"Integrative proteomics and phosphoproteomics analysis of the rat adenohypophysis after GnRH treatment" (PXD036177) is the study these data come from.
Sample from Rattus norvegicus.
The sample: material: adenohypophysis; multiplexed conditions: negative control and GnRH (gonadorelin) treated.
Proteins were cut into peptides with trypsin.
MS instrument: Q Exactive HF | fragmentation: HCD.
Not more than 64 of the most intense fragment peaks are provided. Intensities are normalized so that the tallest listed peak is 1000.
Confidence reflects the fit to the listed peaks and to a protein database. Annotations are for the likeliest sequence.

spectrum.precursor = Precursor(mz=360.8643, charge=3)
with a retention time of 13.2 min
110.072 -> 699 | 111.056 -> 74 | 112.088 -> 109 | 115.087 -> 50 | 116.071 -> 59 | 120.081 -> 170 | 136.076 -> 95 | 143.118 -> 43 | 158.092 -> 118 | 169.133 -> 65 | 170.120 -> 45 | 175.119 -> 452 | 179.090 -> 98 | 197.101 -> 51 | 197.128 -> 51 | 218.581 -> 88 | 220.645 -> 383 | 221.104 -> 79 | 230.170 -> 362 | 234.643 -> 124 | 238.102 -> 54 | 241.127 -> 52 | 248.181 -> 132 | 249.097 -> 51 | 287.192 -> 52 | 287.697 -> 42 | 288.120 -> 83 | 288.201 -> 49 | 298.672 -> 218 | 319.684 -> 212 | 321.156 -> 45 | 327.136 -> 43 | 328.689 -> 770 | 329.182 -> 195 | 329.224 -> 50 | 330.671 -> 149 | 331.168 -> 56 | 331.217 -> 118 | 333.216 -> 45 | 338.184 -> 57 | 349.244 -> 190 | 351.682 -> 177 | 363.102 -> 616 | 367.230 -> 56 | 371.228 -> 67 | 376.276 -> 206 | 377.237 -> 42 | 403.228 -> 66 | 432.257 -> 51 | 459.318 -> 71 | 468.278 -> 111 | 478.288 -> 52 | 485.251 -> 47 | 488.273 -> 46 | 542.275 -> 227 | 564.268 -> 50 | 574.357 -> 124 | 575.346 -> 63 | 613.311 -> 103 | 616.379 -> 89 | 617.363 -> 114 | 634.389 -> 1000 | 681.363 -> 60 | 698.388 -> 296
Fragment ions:
175.119  y1 +R
338.184  y2 +Y
485.251  y3 +F
542.275  y4 +G
613.311  y5 +A
331.217  b1 +[TMT6plex]-T
468.278  b2 +H
234.643  b2²⁺
298.672  b4²⁺ +AG
158.092  y1-NH3
321.156  y2-NH3
110.072  Imm-H
112.088  Imm-R-NH3
120.081  Imm-F
136.076  Imm-Y
230.170  cleaved tag
Best hit: [TMT6plex]-THAGFYR
ID confidence: 99%
Mods: a TMT 6/10/11-plex tag on the N-terminus
Formula: C47[13C]4H74N13[15N]O12
Calculated monoisotopic mass: 1079.5715 Da
Precursor error: -0.4 ppm
Intensity explained: 32%
Bond coverage: 6 of 6
Species: Rattus norvegicus
Precursor neutral mass: 1079.571 Da
Order taken from the database: none